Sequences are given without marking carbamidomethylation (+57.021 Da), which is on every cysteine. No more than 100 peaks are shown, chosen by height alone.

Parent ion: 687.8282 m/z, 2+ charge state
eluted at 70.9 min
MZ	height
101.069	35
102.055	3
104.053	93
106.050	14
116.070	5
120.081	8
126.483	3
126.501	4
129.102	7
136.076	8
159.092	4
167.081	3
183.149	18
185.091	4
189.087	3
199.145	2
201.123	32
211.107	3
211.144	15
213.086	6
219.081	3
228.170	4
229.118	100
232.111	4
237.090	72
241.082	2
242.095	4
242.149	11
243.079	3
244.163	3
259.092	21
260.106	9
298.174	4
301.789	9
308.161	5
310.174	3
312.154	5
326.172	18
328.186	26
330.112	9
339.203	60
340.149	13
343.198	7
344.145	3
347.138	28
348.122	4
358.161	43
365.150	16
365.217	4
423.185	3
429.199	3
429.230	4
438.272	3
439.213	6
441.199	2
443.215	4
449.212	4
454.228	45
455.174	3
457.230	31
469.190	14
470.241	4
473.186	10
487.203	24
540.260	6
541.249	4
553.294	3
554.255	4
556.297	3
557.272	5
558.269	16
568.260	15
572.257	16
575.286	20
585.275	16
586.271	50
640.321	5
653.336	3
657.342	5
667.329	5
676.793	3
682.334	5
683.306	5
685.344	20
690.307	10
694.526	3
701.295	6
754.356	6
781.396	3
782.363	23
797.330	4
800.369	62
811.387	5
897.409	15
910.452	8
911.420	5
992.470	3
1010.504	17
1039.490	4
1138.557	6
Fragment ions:
* 102.055 = E immonium
* 104.053 = M immonium
* 106.050 = y1
* 183.149 = internal PL-CO
* 185.091 = internal DP-CO
* 201.123 = a2
* 211.107 = b2-H2O
* 211.144 = internal PL
* 213.086 = internal DP
* 219.081 = y2-H2O
* 229.118 = b2
* 232.111 = internal QM-CO
* 237.090 = y2
* 241.082 = internal EE-H2O
* 242.149 = internal LQ
* 259.092 = internal EE
* 260.106 = internal QM
* 310.174 = b3-H2O
* 312.154 = internal VDP
* 326.172 = internal DPL
* 328.186 = b3
* 339.203 = internal PLQ
* 340.149 = internal EVE-H2O
* 344.145 = internal EVD
* 347.138 = y3-H2O
* 348.122 = y3-NH3
* 358.161 = internal EVE
* 365.150 = y3
* 439.213 = b4-H2O
* 441.199 = internal EVDP
* 454.228 = internal DPLQ
* 457.230 = b4
* 470.241 = internal PLQM
* 473.186 = internal EEVD
* 487.203 = internal EVEE
* 557.272 = y5-H2O
* 568.260 = b5-H2O
* 575.286 = y5
* 586.271 = b5
* 657.342 = a6
* 667.329 = b6-H2O
* 685.344 = b6
* 690.307 = y6
* 782.363 = b7-H2O
* 800.369 = b7
* 897.409 = b8
* 1010.504 = b9
* 1138.557 = b10
Interpretation: VEVEEVDPLQMS, probability 99%
Elemental formula: C58H95N13O23S
Explained intensity: 77%
Bonds covered: 10 of 11
Protein match: cAMP-dependent protein kinase regulatory subunit (SMACR_03233, A0A8S9A2G6)
Protein positions: 374-385
Measured neutral mass: 1373.642 Da
Order not fixed by the main ion series: V1-E2

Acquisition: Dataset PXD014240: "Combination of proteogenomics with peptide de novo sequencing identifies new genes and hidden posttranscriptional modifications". The sample originates from Sordaria macrospora. Proteins were subjected to digestion with trypsin.